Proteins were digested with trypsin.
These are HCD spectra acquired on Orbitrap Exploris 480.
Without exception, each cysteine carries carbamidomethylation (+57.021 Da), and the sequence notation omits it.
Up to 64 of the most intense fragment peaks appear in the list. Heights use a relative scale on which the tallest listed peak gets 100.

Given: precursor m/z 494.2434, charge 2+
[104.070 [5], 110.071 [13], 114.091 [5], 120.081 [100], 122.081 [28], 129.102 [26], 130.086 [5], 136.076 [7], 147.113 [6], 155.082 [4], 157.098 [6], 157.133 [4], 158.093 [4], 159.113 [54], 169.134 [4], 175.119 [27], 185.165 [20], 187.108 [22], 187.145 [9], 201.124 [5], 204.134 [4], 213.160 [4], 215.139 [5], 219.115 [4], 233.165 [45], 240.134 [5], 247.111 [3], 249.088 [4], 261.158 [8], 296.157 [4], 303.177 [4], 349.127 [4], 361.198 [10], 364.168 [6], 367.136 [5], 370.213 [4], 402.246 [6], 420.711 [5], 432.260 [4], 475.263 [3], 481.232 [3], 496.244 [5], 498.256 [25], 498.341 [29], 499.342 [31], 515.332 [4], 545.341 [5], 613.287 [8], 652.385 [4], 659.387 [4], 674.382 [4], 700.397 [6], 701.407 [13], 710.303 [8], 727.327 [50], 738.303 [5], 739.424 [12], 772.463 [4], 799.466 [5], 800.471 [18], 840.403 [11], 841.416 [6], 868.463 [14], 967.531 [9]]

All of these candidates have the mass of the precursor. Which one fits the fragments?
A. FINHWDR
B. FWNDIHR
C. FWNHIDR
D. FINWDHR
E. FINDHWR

FINDHWR, option E. Matched b and y ion counts: 7 for A, 3 for B, 3 for C, 7 for D and 9 for E.

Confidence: 99%
Peak labels: immonium H (110.071) | immonium F (120.081) | y1-17 (158.093) | y1 (175.119) | a2 (233.165) | b2 (261.158) | y2 (361.198) | y5(2+) (364.168) | NDH internal (367.136) | y6(2+) (420.711) | y3-17 (481.232) | y3 (498.256) | y4 (613.287) | y5-17 (710.303) | y5 (727.327) | y6 (840.403)